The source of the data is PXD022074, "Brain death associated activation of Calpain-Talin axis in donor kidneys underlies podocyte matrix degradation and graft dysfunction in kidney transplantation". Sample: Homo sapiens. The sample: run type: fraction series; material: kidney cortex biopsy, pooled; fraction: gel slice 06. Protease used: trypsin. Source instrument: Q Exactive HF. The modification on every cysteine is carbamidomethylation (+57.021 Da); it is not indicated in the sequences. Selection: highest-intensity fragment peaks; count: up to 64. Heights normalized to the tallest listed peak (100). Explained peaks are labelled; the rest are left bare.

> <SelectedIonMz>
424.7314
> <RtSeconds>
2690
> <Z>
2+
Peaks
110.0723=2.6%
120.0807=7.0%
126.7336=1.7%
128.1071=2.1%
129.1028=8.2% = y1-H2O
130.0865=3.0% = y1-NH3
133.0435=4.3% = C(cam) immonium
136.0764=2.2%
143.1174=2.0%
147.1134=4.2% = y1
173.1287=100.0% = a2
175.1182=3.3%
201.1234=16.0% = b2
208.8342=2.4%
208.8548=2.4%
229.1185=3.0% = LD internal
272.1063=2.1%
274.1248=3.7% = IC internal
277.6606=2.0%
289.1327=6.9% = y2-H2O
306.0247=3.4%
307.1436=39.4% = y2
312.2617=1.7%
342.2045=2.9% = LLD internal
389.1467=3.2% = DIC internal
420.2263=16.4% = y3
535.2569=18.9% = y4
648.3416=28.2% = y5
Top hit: SLLDICK
Match confidence: secure
Mods: only the fixed ones | Error: +1.1 ppm | Matched intensity: 88% | Bond coverage: 5 of 6 | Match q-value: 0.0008 | Taxon: Homo sapiens | Measured neutral mass: 847.448 Da